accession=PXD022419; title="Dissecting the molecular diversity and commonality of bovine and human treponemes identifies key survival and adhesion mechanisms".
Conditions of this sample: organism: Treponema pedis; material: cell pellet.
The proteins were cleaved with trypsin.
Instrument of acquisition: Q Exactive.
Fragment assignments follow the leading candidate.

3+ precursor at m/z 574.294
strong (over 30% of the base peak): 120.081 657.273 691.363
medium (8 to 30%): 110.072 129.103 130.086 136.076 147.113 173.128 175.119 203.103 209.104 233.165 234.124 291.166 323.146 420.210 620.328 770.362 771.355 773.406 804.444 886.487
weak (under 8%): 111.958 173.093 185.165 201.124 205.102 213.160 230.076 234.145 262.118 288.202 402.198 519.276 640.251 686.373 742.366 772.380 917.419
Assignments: 120.081 = imm F; 657.273 = b6; 691.363 = y7; 770.362 = b7; 291.166 = y3; 110.072 = imm H; 420.210 = y4; 209.104 = b2; 620.328 = y6; 804.444 = y8; 136.076 = imm Y; 323.146 = b3; 129.103 = y1-H2O; 147.113 = y1; 130.086 = y1-NH3; 173.128 = int TV-CO; 201.124 = int TV; 402.198 = y4-H2O; 173.093 = int AT; 234.145 = y2; 742.366 = a7; 519.276 = y5; 640.251 = b6-NH3; 917.419 = b8
Proposed peptides:
#1 AHNYGNIFIATVEGSK 99%
Modifications: none; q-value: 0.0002; Observed mass: 1719.860 Da